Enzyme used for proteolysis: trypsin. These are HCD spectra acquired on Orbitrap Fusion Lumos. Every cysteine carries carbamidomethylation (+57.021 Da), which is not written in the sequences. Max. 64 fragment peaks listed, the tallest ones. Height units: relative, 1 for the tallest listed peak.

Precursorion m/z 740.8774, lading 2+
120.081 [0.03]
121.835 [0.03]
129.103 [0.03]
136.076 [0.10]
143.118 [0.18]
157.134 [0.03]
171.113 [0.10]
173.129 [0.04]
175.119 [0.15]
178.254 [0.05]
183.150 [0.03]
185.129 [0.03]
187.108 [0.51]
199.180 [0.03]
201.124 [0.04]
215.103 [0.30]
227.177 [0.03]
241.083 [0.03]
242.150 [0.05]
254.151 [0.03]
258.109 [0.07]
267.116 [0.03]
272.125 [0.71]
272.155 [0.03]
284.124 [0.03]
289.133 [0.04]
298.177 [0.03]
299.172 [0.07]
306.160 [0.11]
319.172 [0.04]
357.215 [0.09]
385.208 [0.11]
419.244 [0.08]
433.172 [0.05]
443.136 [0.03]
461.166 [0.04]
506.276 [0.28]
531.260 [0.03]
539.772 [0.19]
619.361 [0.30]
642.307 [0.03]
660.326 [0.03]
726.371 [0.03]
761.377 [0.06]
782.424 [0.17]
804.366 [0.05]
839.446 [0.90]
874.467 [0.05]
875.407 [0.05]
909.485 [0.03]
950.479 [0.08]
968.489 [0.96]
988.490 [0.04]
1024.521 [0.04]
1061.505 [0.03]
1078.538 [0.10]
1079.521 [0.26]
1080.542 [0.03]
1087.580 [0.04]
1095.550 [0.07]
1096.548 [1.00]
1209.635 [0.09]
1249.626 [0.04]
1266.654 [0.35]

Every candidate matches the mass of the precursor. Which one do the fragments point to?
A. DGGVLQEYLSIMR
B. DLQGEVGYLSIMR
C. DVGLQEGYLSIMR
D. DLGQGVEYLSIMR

C, peptide DVGLQEGYLSIMR. b and y ion matches: 6 for A, 8 for B, 15 for C and 6 for D.

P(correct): 99%
Ion assignments: 136.076 is Y immonium | 143.118 is int GL-CO | 171.113 is int GL | 173.129 is int LS-CO | 175.119 is y_1 | 187.108 is a_2 | 201.124 is int LS | 215.103 is b_2 | 242.150 is int LQ | 258.109 is int QE | 272.125 is b_3 | 289.133 is y_2-NH3 | 299.172 is int GLQ | 306.160 is y_2 | 357.215 is a_4 | 385.208 is b_4 | 419.244 is y_3 | 506.276 is y_4 | 539.772 is y_9-H2O 2+ | 619.361 is y_5 | 642.307 is b_6 | 782.424 is y_6 | 839.446 is y_7 | 950.479 is y_8-H2O | 968.489 is y_8 | 1078.538 is y_9-H2O | 1079.521 is y_9-NH3 | 1096.548 is y_9 | 1209.635 is y_10 | 1249.626 is y_11-NH3 | 1266.654 is y_11